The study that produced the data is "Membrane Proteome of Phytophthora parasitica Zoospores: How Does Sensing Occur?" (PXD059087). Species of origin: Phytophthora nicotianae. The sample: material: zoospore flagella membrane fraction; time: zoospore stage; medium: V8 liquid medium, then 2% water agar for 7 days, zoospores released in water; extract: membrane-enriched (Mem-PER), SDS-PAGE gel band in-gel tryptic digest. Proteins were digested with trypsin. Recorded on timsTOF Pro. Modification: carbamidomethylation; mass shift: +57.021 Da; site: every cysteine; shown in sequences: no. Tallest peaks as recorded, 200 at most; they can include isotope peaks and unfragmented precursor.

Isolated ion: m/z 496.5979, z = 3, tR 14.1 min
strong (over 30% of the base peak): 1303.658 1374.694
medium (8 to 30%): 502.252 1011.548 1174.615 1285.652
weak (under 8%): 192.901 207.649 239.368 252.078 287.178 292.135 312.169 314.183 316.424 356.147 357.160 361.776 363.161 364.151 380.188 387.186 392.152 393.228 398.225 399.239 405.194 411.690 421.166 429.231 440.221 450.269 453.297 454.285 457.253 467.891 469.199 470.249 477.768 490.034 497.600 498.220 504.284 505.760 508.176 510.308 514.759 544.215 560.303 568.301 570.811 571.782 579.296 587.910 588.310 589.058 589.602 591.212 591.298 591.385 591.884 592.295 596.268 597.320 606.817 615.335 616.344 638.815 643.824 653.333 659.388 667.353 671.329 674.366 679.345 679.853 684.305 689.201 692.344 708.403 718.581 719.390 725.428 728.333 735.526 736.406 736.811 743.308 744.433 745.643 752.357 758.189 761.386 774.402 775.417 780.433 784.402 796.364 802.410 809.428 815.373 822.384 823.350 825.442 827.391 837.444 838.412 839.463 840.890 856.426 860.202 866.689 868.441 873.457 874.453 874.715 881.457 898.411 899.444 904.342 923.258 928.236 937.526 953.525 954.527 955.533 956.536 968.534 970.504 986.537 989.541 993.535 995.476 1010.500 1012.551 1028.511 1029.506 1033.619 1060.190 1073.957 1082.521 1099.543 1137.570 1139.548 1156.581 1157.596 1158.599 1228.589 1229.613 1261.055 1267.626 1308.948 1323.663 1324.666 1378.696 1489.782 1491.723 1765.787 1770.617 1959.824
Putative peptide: LAEYGPNKLPEEK
Confidence: high
PTMs: none; Calculated mass: 1486.7668 Da; Precursor error: +3.4 ppm; Intensity explained: 68%; Cleavages seen: 9 of 12; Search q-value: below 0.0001; Observed mass: 1486.772 Da; Order not shown by the fragments: P6-K8, E12-K13
Peak assignments:
405.194  y3
502.252  y4
615.335  y5
477.768  y8++
1011.548  y9
1174.615  y10
1303.658  y11
1374.694  y12
873.457  b8
986.537  b9
606.817  b11++
387.186  y3-H2O
597.320  y5-H2O
725.428  y6-H2O
839.463  y7-H2O
993.535  y9-H2O
1157.596  y10-NH3
579.296  y10-NH3++
1285.652  y11-H2O
643.824  y11-NH3++
679.345  y12-NH3++
728.333  b7-NH3
856.426  b8-NH3
968.534  b9-H2O
1323.663  b12-H2O
356.147  internal-PEE
364.151  internal-AEY
874.453  b8 13C
1012.551  y9 13C
1158.599  y10-NH3 13C
1324.666  b12-H2O 13C